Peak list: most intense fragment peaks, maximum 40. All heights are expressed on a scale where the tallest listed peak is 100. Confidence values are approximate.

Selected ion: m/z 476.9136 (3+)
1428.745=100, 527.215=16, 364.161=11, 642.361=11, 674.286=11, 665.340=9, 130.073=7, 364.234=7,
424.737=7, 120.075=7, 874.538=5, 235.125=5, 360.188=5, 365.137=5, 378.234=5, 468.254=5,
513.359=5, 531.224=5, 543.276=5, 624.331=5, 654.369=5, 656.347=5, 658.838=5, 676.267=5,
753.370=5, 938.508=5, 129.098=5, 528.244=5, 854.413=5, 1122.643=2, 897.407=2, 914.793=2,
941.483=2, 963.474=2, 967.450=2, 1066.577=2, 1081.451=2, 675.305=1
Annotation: y3 +C(+57.02)GK = 364.161; y4 +Y = 527.215; y5 +F = 674.286; y10++ = 665.340; b5 = 642.361; b6++ +I = 378.234; y10-H2O++ = 656.347; b5-H2O = 624.331; prec = 1428.745
Possible identities:
#1 VKREEIFYC(+57.02)GK (very high)
Mods: carbamidomethylation on C9
Elemental formula: C64H101N17O18S
Precursor mass error: -2.9 ppm
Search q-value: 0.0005
Neutral mass: 1427.719 Da

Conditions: Protease: trypsin.